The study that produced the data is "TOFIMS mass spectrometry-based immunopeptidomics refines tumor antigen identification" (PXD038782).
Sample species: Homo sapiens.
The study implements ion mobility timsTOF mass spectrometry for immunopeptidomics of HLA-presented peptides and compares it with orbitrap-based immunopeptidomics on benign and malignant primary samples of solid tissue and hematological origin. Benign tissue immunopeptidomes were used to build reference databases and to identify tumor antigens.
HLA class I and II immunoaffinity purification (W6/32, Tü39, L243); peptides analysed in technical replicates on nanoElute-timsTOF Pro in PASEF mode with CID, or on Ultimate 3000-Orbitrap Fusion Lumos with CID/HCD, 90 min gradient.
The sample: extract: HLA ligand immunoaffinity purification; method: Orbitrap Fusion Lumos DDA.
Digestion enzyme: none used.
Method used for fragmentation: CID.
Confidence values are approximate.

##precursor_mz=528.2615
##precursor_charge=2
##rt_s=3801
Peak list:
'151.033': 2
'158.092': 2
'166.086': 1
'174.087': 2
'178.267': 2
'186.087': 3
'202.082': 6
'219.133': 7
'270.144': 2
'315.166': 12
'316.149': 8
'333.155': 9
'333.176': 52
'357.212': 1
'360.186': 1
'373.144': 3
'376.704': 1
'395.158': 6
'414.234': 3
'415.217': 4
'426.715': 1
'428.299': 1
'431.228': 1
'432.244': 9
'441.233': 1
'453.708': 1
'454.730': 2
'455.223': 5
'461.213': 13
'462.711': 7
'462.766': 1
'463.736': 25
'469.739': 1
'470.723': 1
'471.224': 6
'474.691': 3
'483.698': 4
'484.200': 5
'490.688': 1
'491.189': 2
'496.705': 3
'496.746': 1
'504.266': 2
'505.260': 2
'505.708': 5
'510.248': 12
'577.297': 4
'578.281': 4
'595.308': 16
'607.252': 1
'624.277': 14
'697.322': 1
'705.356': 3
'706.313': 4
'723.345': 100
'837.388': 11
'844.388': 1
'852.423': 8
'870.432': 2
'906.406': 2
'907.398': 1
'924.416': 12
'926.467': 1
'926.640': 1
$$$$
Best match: NAFQYVNSI
Certainty: 0.99
Calculated monoisotopic mass: 1054.5084 Da
Error: +0.1 ppm
Explained intensity: 72%
Bond coverage: 7 of 8
From protein: Integrator complex subunit 10 (INTS10, Q9NVR2)
Precursor neutral mass: 1054.508 Da
Stretches of unproven order: N1-A2
Identified fragments:
m/z 219.133: y2
m/z 333.176: y3
m/z 432.244: y4
m/z 595.308: y5
m/z 870.432: y7
m/z 186.087: b2
m/z 333.155: b3
m/z 461.213: b4
m/z 624.277: b5
m/z 723.345: b6
m/z 837.388: b7
m/z 924.416: b8
m/z 315.166: y3-H2O
m/z 316.149: y3-NH3
m/z 414.234: y4-H2O
m/z 415.217: y4-NH3
m/z 577.297: y5-H2O
m/z 578.281: y5-NH3
m/z 705.356: y6-H2O
m/z 852.423: y7-H2O
m/z 607.252: b5-NH3
m/z 706.313: b6-NH3
m/z 906.406: b8-H2O
m/z 907.398: b8-NH3
m/z 158.092: a2
m/z 174.087: internal NS-CO
m/z 202.082: internal NS